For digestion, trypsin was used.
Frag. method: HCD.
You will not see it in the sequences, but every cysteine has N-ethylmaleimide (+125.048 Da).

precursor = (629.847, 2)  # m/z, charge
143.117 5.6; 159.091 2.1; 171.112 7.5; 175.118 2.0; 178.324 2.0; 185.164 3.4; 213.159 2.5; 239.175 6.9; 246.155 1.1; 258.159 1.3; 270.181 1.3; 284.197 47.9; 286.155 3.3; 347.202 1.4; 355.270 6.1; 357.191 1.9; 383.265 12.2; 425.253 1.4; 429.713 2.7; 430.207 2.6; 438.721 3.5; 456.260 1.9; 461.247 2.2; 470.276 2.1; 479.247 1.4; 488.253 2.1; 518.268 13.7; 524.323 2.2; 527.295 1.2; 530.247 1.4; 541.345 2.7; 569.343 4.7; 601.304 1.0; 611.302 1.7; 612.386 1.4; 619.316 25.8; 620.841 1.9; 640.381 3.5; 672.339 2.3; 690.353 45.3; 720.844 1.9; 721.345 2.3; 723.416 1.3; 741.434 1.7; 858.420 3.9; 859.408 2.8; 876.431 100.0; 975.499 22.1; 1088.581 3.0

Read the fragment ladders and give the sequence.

Precursor at m/z 629.847 and 2+, hence neutral mass 1257.679 Da.

Reading the y ions from the C-terminus, with water plus a proton (19.018) as the start:
y1 175.118: +156.100 = R
y2 246.155: +71.037 = A
y3 347.202: +101.047 = T
y4 461.247: +114.045 = N
y5 518.268: +57.021 = G
y6 619.316: +101.048 = T
y7 690.353: +71.037 = A
y8 876.431: +186.078 = W
y9 975.499: +99.068 = V
y10 1088.581: +113.082 = L/I
Delta (MH+ - last y): 170.11 = tentatively A + V, or G + L/I, order unknown

The b-ion series, read from the N-terminus, with a start of 1.007 (one proton):
b2 171.112: +170.105 = tentatively A + V, or G + L/I, order unknown
b3 284.197: +113.085 = L/I
b4 383.265: +99.068 = V
b5 569.343: +186.078 = W
b6 640.381: +71.038 = A
b7 741.434: +101.053 = T

From these steps alone: [170.105]LVWATGNTAR. Leu and Ile weigh the same, so both are written L.

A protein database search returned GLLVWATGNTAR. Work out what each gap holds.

Gap 170.105 -> GL (170.106)
The whole peptide comes to 1257.683 Da, against 1257.679 measured.

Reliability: 99%
Explained peaks:
* 143.117 = a2
* 159.091 = imm W
* 171.112 = b2
* 175.118 = y1
* 185.164 = internal-LV-CO
* 213.159 = internal-LV
* 246.155 = y2
* 258.159 = internal-VW-CO
* 284.197 = b3
* 286.155 = internal-VW
* 347.202 = y3
* 355.270 = a4
* 357.191 = internal-VWA
* 383.265 = b4
* 429.713 = y8-H2O++
* 430.207 = y8-NH3++
* 438.721 = y8++
* 461.247 = y4
* 470.276 = internal-LVWA
* 479.247 = y9-H2O++
* 488.253 = y9++
* 518.268 = y5
* 541.345 = a5
* 569.343 = b5
* 601.304 = y6-H2O
* 612.386 = a6
* 619.316 = y6
* 620.841 = precursor-H2O++
* 640.381 = b6
* 672.339 = y7-H2O
* 690.353 = y7
* 723.416 = b7-H2O
* 741.434 = b7
* 858.420 = y8-H2O
* 859.408 = y8-NH3
* 876.431 = y8
* 975.499 = y9
* 1088.581 = y10